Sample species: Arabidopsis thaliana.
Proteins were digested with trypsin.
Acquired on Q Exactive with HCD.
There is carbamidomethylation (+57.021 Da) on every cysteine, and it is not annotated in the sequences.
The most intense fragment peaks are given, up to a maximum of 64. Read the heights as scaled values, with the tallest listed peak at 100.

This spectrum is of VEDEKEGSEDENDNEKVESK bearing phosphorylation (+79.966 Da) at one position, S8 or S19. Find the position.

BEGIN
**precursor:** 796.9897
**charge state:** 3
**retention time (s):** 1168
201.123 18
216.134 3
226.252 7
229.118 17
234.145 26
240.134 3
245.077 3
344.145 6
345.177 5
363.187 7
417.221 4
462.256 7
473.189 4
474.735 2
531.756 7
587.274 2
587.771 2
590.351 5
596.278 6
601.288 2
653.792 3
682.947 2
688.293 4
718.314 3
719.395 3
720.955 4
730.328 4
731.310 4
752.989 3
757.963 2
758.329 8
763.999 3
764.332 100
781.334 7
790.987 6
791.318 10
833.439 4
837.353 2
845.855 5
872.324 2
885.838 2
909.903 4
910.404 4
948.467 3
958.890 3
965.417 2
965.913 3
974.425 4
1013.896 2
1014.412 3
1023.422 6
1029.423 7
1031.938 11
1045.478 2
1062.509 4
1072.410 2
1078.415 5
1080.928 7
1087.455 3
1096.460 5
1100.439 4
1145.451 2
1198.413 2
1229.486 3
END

S8 fits y2 at 234.145, y3 at 363.187 and y4 at 462.256; the alternative, S19, fails to. Modification site S8, peptide VEDEKEGS[Phospho]EDENDNEKVESK.

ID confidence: high, 99%
Fragment annotation: a2 = 201.12, y2-H2O = 216.13, b2 = 229.12, y2 = 234.15, ED internal = 245.08, b3 = 344.15, y3-H2O = 345.18, y3 = 363.19, y7++ = 417.22, y4 = 462.26, b4 = 473.19, y8++ = 474.74, y9++ = 531.76, y10-H2O++ = 587.27, y10-NH3++ = 587.77, y5 = 590.35, y10++ = 596.28, b5 = 601.29, y11++ = 653.79, y12++ = 718.31, y6 = 719.40, y18+++ = 720.96, b6 = 730.33, precursor-H3PO4+++ = 764.33, y14-H3PO4++ = 781.33, precursor-H2O+++ = 790.99, precursor-NH3+++ = 791.32, y7 = 833.44, y15-H3PO4++ = 845.86, y15-H2O++ = 885.84, y16-H3PO4++ = 909.90, y16-H3PO4++ isotope = 910.40, y8 = 948.47, y16++ = 958.89, y17-H3PO4++ = 974.43, b17++ = 1013.90, y17-H2O++ = 1014.41, y17++ = 1023.42, b18-H3PO4++ = 1029.42, y18-H3PO4++ = 1031.94, y9-NH3 = 1045.48, y9 = 1062.51, y18-NH3++ = 1072.41, b18++ = 1078.42, y18++ = 1080.93, y19-H3PO4++ = 1096.46, b10-H3PO4 = 1100.44, y19++ = 1145.45, b10 = 1198.41, b11-H3PO4 = 1229.49